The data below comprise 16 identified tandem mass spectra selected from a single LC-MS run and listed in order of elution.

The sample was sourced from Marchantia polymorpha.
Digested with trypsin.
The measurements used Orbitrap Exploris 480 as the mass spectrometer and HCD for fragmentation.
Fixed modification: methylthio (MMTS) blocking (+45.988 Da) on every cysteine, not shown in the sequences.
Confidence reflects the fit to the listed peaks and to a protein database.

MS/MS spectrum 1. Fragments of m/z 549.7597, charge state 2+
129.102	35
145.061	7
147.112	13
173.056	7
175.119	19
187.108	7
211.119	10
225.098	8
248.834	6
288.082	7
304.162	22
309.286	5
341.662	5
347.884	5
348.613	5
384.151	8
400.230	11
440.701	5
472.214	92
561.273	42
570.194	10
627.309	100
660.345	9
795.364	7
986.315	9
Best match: AREDPPEER
Confidence: good
Precursor error: -4.8 ppm
Explained intensity: 55%
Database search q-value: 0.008
Interpreted peaks: [(175.119, "y1"), (304.162, "y2"), (627.309, "y5"), (472.214, "b4"), (795.364, "b7"), (211.119, "b2-NH3")]

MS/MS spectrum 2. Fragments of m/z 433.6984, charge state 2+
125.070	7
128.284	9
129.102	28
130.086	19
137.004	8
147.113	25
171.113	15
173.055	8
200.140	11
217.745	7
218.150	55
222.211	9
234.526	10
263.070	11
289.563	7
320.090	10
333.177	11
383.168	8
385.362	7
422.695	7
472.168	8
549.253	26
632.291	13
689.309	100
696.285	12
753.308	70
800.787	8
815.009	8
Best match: LGM(+15.99)DTDAK
Confidence: firm
Precursor error: -3.3 ppm
Explained intensity: 79%
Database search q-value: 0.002
From protein: non-specific serine/threonine protein kinase (AXG93_723s1140, A0A176VD17)
Organism: Marchantia polymorpha
Interpreted peaks: [(147.113, "y1"), (218.150, "y2"), (333.177, "y3"), (549.253, "y5"), (696.285, "y6"), (753.308, "y7"), (171.113, "b2"), (129.102, "y1-H2O"), (130.086, "y1-NH3"), (200.140, "y2-H2O"), (632.291, "y6-CH4SO"), (689.309, "y7-CH4SO"), (263.070, "internal M(+15.99)D"), (320.090, "internal GM(+15.99)D")]

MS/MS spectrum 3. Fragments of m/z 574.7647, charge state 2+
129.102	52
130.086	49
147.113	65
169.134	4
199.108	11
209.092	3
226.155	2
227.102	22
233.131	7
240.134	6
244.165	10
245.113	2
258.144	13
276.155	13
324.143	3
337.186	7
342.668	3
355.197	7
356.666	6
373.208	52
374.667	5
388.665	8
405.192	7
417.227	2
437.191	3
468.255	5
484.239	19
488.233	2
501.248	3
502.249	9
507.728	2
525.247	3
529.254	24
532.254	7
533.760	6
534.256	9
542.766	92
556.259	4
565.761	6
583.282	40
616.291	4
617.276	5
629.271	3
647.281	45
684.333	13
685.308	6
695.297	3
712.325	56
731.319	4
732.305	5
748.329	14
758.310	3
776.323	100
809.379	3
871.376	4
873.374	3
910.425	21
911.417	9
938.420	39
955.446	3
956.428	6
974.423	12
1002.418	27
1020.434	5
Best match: M(+15.99)LRDDEPEK
Confidence: firm
Precursor error: -2.7 ppm
Explained intensity: 82%
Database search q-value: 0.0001
Interpreted peaks: [(147.113, "y1"), (276.155, "y2"), (373.208, "y3"), (502.249, "y4"), (617.276, "y5"), (732.305, "y6"), (501.248, "y8^2+"), (417.227, "b3"), (532.254, "b4"), (647.281, "b5"), (324.143, "b5^2+"), (776.323, "b6"), (388.665, "b6^2+"), (873.374, "b7"), (437.191, "b7^2+"), (1002.418, "b8"), (129.102, "y1-H2O"), (130.086, "y1-NH3"), (258.144, "y2-H2O"), (355.197, "y3-H2O"), (484.239, "y4-H2O"), (871.376, "y7-NH3"), (468.255, "b4-CH4SO"), (583.282, "b5-CH4SO"), (629.271, "b5-H2O"), (712.325, "b6-CH4SO"), (758.310, "b6-H2O"), (809.379, "b7-CH4SO"), (938.420, "b8-CH4SO"), (233.131, "a2"), (748.329, "a6"), (974.423, "a8"), (542.766, "precursor-CH4SO^2+"), (565.761, "precursor-H2O^2+"), (199.108, "internal EP-CO"), (209.092, "internal EP-H2O"), (227.102, "internal EP")]

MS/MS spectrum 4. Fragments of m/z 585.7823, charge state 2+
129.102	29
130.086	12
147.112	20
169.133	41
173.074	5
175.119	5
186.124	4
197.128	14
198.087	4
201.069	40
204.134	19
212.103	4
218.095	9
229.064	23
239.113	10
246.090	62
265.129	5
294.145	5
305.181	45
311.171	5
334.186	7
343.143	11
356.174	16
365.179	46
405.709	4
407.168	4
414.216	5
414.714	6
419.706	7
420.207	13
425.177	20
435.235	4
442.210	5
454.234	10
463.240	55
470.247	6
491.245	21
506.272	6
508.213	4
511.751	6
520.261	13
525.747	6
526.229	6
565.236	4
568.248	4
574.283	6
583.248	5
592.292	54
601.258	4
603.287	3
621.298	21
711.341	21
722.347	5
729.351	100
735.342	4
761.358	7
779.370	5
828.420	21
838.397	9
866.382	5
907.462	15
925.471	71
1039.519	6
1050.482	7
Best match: MNPVHTADTGK
Confidence: firm
Precursor error: +0.1 ppm
Explained intensity: 85%
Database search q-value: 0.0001
Interpreted peaks: [(147.112, "y1"), (204.134, "y2"), (305.181, "y3"), (420.207, "y4"), (491.245, "y5"), (592.292, "y6"), (729.351, "y7"), (365.179, "y7^2+"), (828.420, "y8"), (414.714, "y8^2+"), (925.471, "y9"), (463.240, "y9^2+"), (1039.519, "y10"), (520.261, "y10^2+"), (246.090, "b2"), (343.143, "b3"), (442.210, "b4"), (866.382, "b8"), (129.102, "y1-H2O"), (130.086, "y1-NH3"), (186.124, "y2-H2O"), (574.283, "y6-H2O"), (711.341, "y7-H2O"), (356.174, "y7-H2O^2+"), (405.709, "y8-H2O^2+"), (907.462, "y9-H2O"), (454.234, "y9-H2O^2+"), (511.751, "y10-NH3^2+"), (229.064, "b2-NH3"), (218.095, "a2"), (414.216, "a4"), (169.133, "internal PV-CO"), (197.128, "internal PV"), (212.103, "internal NP"), (239.113, "internal HT"), (311.171, "internal NPV"), (334.186, "internal PVH"), (425.177, "internal HTAD"), (435.235, "internal PVHT"), (506.272, "internal PVHTA"), (621.298, "internal PVHTAD")]

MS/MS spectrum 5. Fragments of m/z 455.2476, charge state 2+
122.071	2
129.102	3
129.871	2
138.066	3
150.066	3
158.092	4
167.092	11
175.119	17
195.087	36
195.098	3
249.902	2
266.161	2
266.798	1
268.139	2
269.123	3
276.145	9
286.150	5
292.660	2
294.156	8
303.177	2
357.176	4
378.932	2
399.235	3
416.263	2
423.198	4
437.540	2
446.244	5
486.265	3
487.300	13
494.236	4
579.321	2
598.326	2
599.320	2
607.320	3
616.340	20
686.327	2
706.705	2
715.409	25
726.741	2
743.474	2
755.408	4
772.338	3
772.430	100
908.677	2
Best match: HGVEALQR
Confidence: firm
Precursor error: -2.4 ppm
Explained intensity: 87%
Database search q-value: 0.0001
From protein: Aminoalcoholphosphotransferase (Mp_6g06630, A0AAF6BP82)
Organism: Marchantia polymorpha
Interpreted peaks: [(175.119, "y1"), (303.177, "y2"), (416.263, "y3"), (487.300, "y4"), (616.340, "y5"), (715.409, "y6"), (772.430, "y7"), (195.087, "b2"), (294.156, "b3"), (423.198, "b4"), (494.236, "b5"), (607.320, "b6"), (158.092, "y1-NH3"), (286.150, "y2-NH3"), (399.235, "y3-NH3"), (598.326, "y5-H2O"), (599.320, "y5-NH3"), (755.408, "y7-NH3"), (276.145, "b3-H2O"), (167.092, "a2"), (266.161, "a3"), (579.321, "a6"), (446.244, "precursor-H2O^2+"), (357.176, "internal GVEA")]

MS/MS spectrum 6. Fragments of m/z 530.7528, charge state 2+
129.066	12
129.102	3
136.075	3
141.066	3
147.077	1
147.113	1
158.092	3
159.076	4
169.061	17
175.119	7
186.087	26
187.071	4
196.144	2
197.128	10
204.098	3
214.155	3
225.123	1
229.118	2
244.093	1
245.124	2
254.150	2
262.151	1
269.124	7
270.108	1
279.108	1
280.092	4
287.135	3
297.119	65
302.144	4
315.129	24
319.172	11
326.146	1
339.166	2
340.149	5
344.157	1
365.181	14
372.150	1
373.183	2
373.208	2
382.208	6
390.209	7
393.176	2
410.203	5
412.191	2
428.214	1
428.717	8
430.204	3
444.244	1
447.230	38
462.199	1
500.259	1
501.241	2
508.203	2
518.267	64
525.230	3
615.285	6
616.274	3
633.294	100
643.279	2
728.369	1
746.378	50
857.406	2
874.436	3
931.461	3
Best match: EGQIDAGAGSR
Confidence: firm
Precursor error: -3.3 ppm
Explained intensity: 86%
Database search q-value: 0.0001
Interpreted peaks: [(175.119, "y1"), (262.151, "y2"), (319.172, "y3"), (390.209, "y4"), (447.230, "y5"), (518.267, "y6"), (633.294, "y7"), (746.378, "y8"), (874.436, "y9"), (931.461, "y10"), (187.071, "b2"), (315.129, "b3"), (428.214, "b4"), (158.092, "y1-NH3"), (245.124, "y2-NH3"), (302.144, "y3-NH3"), (373.183, "y4-NH3"), (430.204, "y5-NH3"), (500.259, "y6-H2O"), (501.241, "y6-NH3"), (615.285, "y7-H2O"), (728.369, "y8-H2O"), (365.181, "y8-NH3^2+"), (857.406, "y9-NH3"), (428.717, "y9-H2O^2+"), (169.061, "b2-H2O"), (297.119, "b3-H2O"), (410.203, "b4-H2O"), (525.230, "b5-H2O"), (159.076, "a2"), (287.135, "a3"), (129.066, "internal AG"), (186.087, "internal GQ"), (229.118, "internal ID"), (244.093, "internal DAG")]

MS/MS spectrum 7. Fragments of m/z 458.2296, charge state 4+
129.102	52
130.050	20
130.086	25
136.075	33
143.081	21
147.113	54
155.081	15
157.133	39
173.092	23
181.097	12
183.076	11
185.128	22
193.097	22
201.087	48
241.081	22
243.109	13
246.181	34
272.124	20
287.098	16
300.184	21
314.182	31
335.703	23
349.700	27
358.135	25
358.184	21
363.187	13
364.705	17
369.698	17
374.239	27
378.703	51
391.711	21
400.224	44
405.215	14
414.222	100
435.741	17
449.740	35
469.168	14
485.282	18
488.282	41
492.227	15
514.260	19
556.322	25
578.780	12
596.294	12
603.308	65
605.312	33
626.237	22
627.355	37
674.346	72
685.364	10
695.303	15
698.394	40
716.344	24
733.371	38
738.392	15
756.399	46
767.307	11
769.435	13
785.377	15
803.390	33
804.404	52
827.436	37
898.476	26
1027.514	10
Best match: RKAEAAEAAEEADNGAVK
Confidence: firm
Precursor error: -1.2 ppm
Explained intensity: 61%
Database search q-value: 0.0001
From protein: Nop domain-containing protein (AXG93_3105s1200, A0A176WKQ4)
Organism: Marchantia polymorpha
Interpreted peaks: [(147.113, "y1"), (246.181, "y2"), (374.239, "y4"), (488.282, "y5"), (603.308, "y6"), (674.346, "y7"), (803.390, "y8"), (485.282, "b4"), (556.322, "b5"), (627.355, "b6"), (314.182, "b6^2+"), (756.399, "b7"), (378.703, "b7^2+"), (827.436, "b8"), (414.222, "b8^2+"), (898.476, "b9"), (449.740, "b9^2+"), (1027.514, "b10"), (514.260, "b10^2+"), (578.780, "b11^2+"), (129.102, "y1-H2O"), (130.086, "y1-NH3"), (785.377, "y8-H2O"), (738.392, "b7-H2O"), (369.698, "b7-H2O^2+"), (405.215, "b8-H2O^2+"), (143.081, "internal AA"), (173.092, "internal AE-CO"), (183.076, "internal AE-H2O"), (201.087, "internal AE"), (243.109, "internal NGA"), (272.124, "internal AEA"), (287.098, "internal DNG"), (358.135, "internal ADNG")]

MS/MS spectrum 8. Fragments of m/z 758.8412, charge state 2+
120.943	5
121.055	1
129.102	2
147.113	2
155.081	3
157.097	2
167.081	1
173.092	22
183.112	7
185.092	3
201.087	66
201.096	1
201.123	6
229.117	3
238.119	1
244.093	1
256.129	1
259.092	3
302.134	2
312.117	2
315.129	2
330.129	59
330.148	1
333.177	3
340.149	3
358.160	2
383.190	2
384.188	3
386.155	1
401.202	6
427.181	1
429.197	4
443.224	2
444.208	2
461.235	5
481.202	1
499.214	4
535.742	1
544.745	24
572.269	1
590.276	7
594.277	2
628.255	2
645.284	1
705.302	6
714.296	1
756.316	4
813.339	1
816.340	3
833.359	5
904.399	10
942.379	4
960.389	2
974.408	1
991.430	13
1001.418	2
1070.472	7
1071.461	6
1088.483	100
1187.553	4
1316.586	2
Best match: AEEVPSAQDEQGEK
Confidence: firm
Precursor error: -0.7 ppm
Explained intensity: 91%
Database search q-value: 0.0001
Interpreted peaks: [(147.113, "y1"), (333.177, "y3"), (461.235, "y4"), (590.276, "y5"), (705.302, "y6"), (833.359, "y7"), (904.399, "y8"), (991.430, "y9"), (1088.483, "y10"), (544.745, "y10^2+"), (1187.553, "y11"), (594.277, "y11^2+"), (1316.586, "y12"), (201.087, "b2"), (330.129, "b3"), (429.197, "b4"), (129.102, "y1-H2O"), (443.224, "y4-H2O"), (444.208, "y4-NH3"), (572.269, "y5-H2O"), (816.340, "y7-NH3"), (974.408, "y9-NH3"), (1070.472, "y10-H2O"), (1071.461, "y10-NH3"), (535.742, "y10-H2O^2+"), (312.117, "b3-H2O"), (173.092, "a2"), (302.134, "a3"), (401.202, "a4"), (157.097, "internal PS-CO"), (167.081, "internal PS-H2O"), (185.092, "internal PS"), (201.123, "internal EV-CO"), (229.117, "internal EV"), (238.119, "internal PSA-H2O"), (244.093, "internal QD"), (256.129, "internal PSA"), (259.092, "internal EE"), (315.129, "internal AQD"), (340.149, "internal EEV-H2O"), (358.160, "internal EEV"), (384.188, "internal PSAQ"), (499.214, "internal PSAQD"), (628.255, "internal PSAQDE")]

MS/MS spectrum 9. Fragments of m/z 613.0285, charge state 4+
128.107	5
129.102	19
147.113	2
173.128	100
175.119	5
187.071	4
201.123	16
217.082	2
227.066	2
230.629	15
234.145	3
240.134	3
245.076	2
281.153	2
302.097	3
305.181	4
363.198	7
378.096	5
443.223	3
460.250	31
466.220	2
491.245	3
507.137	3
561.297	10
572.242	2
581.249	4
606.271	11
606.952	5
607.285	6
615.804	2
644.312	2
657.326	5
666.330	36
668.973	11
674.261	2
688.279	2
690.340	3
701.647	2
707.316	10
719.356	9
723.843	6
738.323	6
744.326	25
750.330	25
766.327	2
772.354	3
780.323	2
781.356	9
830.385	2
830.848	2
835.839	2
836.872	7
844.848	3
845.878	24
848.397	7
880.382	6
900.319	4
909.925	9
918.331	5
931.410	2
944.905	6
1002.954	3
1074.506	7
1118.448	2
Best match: SIEDGEKEDDTRPASEETPSTR
Confidence: firm
Precursor error: -1.6 ppm
Explained intensity: 72%
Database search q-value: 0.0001
Interpreted peaks: [(175.119, "y1"), (363.198, "y3"), (460.250, "y4"), (230.629, "y4^2+"), (561.297, "y5"), (281.153, "y5^2+"), (690.340, "y6"), (1074.506, "y10"), (615.804, "y11^2+"), (666.330, "y12^2+"), (723.843, "y13^2+"), (781.356, "y14^2+"), (845.878, "y15^2+"), (909.925, "y16^2+"), (606.952, "y16^3+"), (1002.954, "y18^2+"), (668.973, "y18^3+"), (707.316, "y19^3+"), (750.330, "y20^3+"), (201.123, "b2"), (1118.448, "b10"), (880.382, "b16^2+"), (944.905, "b17^2+"), (443.223, "y4-NH3"), (657.326, "y12-H2O^2+"), (836.872, "y15-H2O^2+"), (173.128, "a2"), (187.071, "internal GE"), (217.082, "internal DT"), (227.066, "internal ED-H2O"), (245.076, "internal ED"), (302.097, "internal EDG"), (607.285, "y16^3+ iso1")]

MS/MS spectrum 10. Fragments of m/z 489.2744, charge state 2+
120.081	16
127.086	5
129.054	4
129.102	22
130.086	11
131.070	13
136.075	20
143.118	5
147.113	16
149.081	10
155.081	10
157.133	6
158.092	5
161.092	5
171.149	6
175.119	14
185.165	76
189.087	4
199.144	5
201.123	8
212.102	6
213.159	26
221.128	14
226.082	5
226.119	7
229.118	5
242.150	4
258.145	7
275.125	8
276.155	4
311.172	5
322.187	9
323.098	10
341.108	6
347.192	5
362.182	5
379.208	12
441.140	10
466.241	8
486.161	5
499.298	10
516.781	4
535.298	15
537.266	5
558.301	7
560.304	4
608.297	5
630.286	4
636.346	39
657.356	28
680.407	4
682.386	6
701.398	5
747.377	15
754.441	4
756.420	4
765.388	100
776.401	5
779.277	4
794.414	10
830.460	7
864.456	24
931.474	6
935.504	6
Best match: IVETGVGFR
Confidence: firm
Precursor error: +0.1 ppm
Explained intensity: 51%
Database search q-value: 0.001
From protein: RanBP2-type domain-containing protein (Mp_1g17820, A0AAF6ARC2)
Organism: Marchantia polymorpha
Interpreted peaks: [(175.119, "y1"), (322.187, "y2"), (379.208, "y3"), (535.298, "y5"), (636.346, "y6"), (765.388, "y7"), (864.456, "y8"), (213.159, "b2"), (158.092, "y1-NH3"), (362.182, "y3-NH3"), (747.377, "y7-H2O"), (185.165, "a2"), (201.123, "internal VE-CO"), (229.118, "internal VE"), (258.145, "internal TGV"), (120.081, "immonium F")]

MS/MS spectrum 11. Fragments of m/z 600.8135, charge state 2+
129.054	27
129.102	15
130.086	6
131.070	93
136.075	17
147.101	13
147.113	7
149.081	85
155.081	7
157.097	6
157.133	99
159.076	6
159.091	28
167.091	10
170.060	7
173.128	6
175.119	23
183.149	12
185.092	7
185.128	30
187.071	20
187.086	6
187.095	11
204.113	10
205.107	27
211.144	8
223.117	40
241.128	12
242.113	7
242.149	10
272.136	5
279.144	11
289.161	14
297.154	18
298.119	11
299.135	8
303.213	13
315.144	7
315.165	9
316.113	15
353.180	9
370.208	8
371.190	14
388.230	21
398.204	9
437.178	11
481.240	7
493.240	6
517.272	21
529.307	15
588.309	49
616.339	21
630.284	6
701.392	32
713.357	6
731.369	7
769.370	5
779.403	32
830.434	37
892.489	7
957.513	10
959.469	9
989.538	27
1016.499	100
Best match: AIGEELAEVGGR
Confidence: firm
Precursor error: -1.8 ppm
Explained intensity: 40%
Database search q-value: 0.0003
From protein: Guanine nucleotide-binding protein alpha subunit (AXG93_3217s1580, A0A176VXR7)
Organism: Marchantia polymorpha
Interpreted peaks: [(175.119, "y1"), (289.161, "y3"), (388.230, "y4"), (517.272, "y5"), (588.309, "y6"), (701.392, "y7"), (830.434, "y8"), (959.469, "y9"), (1016.499, "y10"), (185.128, "b2"), (242.149, "b3"), (371.190, "b4"), (272.136, "y3-NH3"), (353.180, "b4-H2O"), (157.133, "a2"), (316.113, "internal GEE")]

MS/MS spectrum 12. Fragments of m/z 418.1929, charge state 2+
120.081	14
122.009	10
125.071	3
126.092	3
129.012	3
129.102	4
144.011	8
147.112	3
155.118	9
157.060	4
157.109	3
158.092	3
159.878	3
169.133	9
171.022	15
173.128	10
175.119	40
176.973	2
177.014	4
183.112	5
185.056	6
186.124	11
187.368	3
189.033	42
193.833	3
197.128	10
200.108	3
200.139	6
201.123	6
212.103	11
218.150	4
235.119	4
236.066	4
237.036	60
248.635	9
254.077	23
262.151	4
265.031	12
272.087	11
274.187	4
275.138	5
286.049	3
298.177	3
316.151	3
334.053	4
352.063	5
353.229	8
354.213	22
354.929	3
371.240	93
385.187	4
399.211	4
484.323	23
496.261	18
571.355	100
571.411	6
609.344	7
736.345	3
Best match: DCSLPVR
Confidence: firm
Precursor error: -1.9 ppm
Explained intensity: 60%
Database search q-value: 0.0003
Interpreted peaks: [(175.119, "y1"), (274.187, "y2"), (371.240, "y3"), (484.323, "y4"), (571.355, "y5"), (265.031, "b2"), (352.063, "b3"), (157.109, "y1-H2O"), (158.092, "y1-NH3"), (353.229, "y3-H2O"), (354.213, "y3-NH3"), (334.053, "b3-H2O"), (237.036, "a2"), (169.133, "internal PV-CO"), (173.128, "internal SL-CO"), (183.112, "internal SL-H2O"), (197.128, "internal PV"), (201.123, "internal SL"), (298.177, "internal SLP")]

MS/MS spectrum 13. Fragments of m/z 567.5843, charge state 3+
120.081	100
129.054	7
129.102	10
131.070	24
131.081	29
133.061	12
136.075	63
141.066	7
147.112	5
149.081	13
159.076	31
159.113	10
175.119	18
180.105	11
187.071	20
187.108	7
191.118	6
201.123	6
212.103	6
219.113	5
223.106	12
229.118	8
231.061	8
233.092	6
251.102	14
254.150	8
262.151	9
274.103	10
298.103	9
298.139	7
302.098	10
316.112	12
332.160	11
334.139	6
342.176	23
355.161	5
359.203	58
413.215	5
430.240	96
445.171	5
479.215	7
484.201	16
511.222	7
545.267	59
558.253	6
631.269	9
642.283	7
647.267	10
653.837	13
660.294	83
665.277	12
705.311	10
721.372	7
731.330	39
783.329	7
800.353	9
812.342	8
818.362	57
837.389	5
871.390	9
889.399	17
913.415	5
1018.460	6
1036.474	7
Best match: YSVEGEFASADDAPSR
Confidence: firm
Precursor error: -0.9 ppm
Explained intensity: 83%
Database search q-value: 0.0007
Interpreted peaks: [(175.119, "y1"), (262.151, "y2"), (359.203, "y3"), (180.105, "y3^2+"), (430.240, "y4"), (545.267, "y5"), (660.294, "y6"), (731.330, "y7"), (818.362, "y8"), (889.399, "y9"), (1036.474, "y10"), (251.102, "b2"), (479.215, "b4"), (665.277, "b6"), (812.342, "b7"), (342.176, "y3-NH3"), (413.215, "y4-NH3"), (642.283, "y6-H2O"), (800.353, "y8-H2O"), (871.390, "y9-H2O"), (1018.460, "y10-H2O"), (233.092, "b2-H2O"), (332.160, "b3-H2O"), (647.267, "b6-H2O"), (223.106, "a2"), (131.081, "internal AS-CO"), (141.066, "internal AS-H2O"), (159.076, "internal AS"), (159.113, "internal SV-CO"), (187.071, "internal EG"), (187.108, "internal SV"), (191.118, "internal FA-CO"), (201.123, "internal VE-CO"), (219.113, "internal FA"), (229.118, "internal VE"), (231.061, "internal DD"), (274.103, "internal SAD"), (298.103, "internal EGE-H2O"), (302.098, "internal ADD"), (316.112, "internal EGE"), (334.139, "internal GEF"), (120.081, "immonium F"), (136.075, "immonium Y")]

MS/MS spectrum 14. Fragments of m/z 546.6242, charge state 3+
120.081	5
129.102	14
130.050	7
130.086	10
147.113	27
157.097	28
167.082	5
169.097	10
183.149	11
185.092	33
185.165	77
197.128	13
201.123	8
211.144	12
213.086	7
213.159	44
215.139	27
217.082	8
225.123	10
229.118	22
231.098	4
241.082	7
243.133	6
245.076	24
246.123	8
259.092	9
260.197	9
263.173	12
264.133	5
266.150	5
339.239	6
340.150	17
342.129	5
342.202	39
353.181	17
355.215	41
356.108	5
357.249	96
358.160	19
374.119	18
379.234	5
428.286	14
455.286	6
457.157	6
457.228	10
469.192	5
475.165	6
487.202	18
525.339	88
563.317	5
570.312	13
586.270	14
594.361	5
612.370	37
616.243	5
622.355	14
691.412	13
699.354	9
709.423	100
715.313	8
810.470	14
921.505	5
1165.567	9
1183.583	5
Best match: IVEIDEETPSPAPLK
Confidence: firm
Precursor error: -3.2 ppm
Explained intensity: 92%
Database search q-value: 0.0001
Interpreted peaks: [(147.113, "y1"), (260.197, "y2"), (357.249, "y3"), (428.286, "y4"), (525.339, "y5"), (263.173, "y5^2+"), (612.370, "y6"), (709.423, "y7"), (355.215, "y7^2+"), (810.470, "y8"), (1183.583, "y11"), (213.159, "b2"), (342.202, "b3"), (455.286, "b4"), (570.312, "b5"), (699.354, "b6"), (129.102, "y1-H2O"), (130.086, "y1-NH3"), (339.239, "y3-H2O"), (594.361, "y6-H2O"), (691.412, "y7-H2O"), (921.505, "y9-H2O"), (1165.567, "y11-H2O"), (185.165, "a2"), (157.097, "internal PS-CO"), (167.082, "internal PS-H2O"), (169.097, "internal PA"), (183.149, "internal PL-CO"), (185.092, "internal PS"), (201.123, "internal VE-CO"), (211.144, "internal PL"), (213.086, "internal ET-H2O"), (215.139, "internal EI-CO"), (217.082, "internal DE-CO"), (225.123, "internal EI-H2O"), (229.118, "internal VE"), (231.098, "internal ET"), (241.082, "internal EE-H2O"), (243.133, "internal EI"), (245.076, "internal DE"), (259.092, "internal EE"), (266.150, "internal PAP"), (340.150, "internal EID-H2O"), (353.181, "internal PSPA"), (356.108, "internal DEE-H2O"), (358.160, "internal EID"), (374.119, "internal DEE"), (379.234, "internal PAPL"), (457.228, "internal VEID"), (475.165, "internal DEET"), (487.202, "internal EIDE"), (563.317, "internal PSPAPL")]

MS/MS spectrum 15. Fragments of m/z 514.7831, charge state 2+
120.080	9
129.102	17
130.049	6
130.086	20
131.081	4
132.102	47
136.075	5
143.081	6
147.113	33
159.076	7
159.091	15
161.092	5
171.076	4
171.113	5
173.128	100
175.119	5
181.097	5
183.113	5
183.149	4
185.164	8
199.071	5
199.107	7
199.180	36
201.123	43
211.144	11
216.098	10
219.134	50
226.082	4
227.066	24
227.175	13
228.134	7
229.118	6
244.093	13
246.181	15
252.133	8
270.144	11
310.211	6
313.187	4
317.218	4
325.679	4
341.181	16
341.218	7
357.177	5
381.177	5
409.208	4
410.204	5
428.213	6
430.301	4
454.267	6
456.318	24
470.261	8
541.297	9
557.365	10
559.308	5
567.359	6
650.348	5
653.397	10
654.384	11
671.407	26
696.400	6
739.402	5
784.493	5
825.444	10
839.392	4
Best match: (+42.01)-SDLNTPLVK
Confidence: firm
Precursor error: -3.2 ppm
Explained intensity: 26%
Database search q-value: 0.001
From protein: Delta(24)-sterol reductase (AXG93_3544s1030, A0A176VRE0)
Organism: Marchantia polymorpha
Interpreted peaks: [(147.113, "y1"), (246.181, "y2"), (456.318, "y4"), (557.365, "y5"), (671.407, "y6"), (784.493, "y7"), (130.049, "b1"), (129.102, "y1-H2O"), (130.086, "y1-NH3"), (653.397, "y6-H2O"), (654.384, "y6-NH3"), (227.066, "b2-H2O"), (310.211, "internal PLV")]

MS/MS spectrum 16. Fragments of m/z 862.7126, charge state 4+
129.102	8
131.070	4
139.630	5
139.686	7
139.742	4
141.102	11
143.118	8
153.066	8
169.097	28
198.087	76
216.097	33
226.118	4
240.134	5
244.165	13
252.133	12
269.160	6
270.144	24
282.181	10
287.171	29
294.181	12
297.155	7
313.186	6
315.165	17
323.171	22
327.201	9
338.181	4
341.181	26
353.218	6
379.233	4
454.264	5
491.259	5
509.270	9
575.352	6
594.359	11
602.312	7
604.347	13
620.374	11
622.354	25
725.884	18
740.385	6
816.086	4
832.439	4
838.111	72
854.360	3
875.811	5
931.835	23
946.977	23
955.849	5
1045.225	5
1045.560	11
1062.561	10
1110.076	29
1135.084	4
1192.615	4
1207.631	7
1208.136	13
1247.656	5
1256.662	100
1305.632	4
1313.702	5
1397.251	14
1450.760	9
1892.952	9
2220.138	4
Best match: GSAVPATAPALPPVPTKPMVDSRPPAPTAAPSSSPK
Confidence: good
Precursor error: -0.5 ppm
Explained intensity: 80%
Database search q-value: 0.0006
From protein: Lipoyl-binding domain-containing protein (AXG93_2210s1080, A0A176VWN7)
Organism: Marchantia polymorpha
Interpreted peaks: [(244.165, "y2"), (602.312, "y6"), (1207.631, "y13"), (1450.760, "y15"), (725.884, "y15^2+"), (1892.952, "y19"), (946.977, "y19^2+"), (1110.076, "y22^2+"), (740.385, "y22^3+"), (1208.136, "y24^2+"), (1256.662, "y25^2+"), (838.111, "y25^3+"), (875.811, "y26^3+"), (1397.251, "y28^2+"), (931.835, "y28^3+"), (1045.225, "y32^3+"), (216.097, "b3"), (315.165, "b4"), (129.102, "y1-H2O"), (313.186, "y3-H2O"), (1247.656, "y25-H2O^2+"), (198.087, "b3-H2O"), (297.155, "b4-H2O"), (287.171, "a4"), (141.102, "internal PA-CO"), (169.097, "internal PA"), (240.134, "internal APA"), (252.133, "internal PAT-H2O"), (270.144, "internal PAT"), (282.181, "internal PAL"), (294.181, "internal PPV"), (327.201, "internal PTK"), (341.181, "internal PATA"), (353.218, "internal APAL"), (379.233, "internal PALP"), (509.270, "internal PATAPA"), (575.352, "internal PALPPV"), (620.374, "internal PPVPTK"), (1045.560, "y32^3+ iso1")]